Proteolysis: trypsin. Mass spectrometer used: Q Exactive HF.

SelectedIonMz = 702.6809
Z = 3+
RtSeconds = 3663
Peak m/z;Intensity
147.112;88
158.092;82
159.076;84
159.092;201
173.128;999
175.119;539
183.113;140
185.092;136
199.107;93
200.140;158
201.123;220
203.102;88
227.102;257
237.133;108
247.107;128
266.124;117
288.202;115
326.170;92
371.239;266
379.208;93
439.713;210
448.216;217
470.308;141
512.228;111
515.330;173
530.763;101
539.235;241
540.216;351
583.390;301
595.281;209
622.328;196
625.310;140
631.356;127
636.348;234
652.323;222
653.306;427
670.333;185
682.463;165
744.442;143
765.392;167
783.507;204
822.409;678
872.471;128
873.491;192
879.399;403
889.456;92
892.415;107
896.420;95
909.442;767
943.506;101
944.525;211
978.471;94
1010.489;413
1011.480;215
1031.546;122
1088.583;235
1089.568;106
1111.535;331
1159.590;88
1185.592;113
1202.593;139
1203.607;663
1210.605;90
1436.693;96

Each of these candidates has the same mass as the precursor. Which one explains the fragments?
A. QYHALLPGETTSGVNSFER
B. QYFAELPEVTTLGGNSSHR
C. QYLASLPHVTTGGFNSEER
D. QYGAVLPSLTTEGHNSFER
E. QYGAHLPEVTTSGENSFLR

E
Looking at matched b and y ions, we get 2 for A, 2 for B, 1 for C, 1 for D and 12 for E.

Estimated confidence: 99%
Assignments:
158.092: y1-NH3
173.128: int. VT-CO
175.119: y1
183.113: int. VT-H2O
185.092: int. TT-H2O
199.107: int. PE-CO
201.123: int. VT
203.102: int. TT
227.102: int. PE
266.124: int. GAH
288.202: y2
326.170: int. PEV
379.208: int. GAHL
439.713: b8-H2O++
539.235: b5-H2O
540.216: b5-NH3
636.348: y5
652.323: b6-H2O
653.306: b6-NH3
670.333: b6
765.392: y6
822.409: y7
879.399: b8-NH3
892.415: y8-NH3
896.420: b8
909.442: y8
978.471: b9-NH3
1010.489: y9
1111.535: y10
1210.605: y11
1436.693: y13
Another precursor seems to contribute: VHATGGVWDEGSQTVIVPVR, 3+, precursor 703.04. Ions: b2 237.133, y3 371.239, y4 470.308, y5 583.390, b7 622.328, y6 682.463, y7 783.507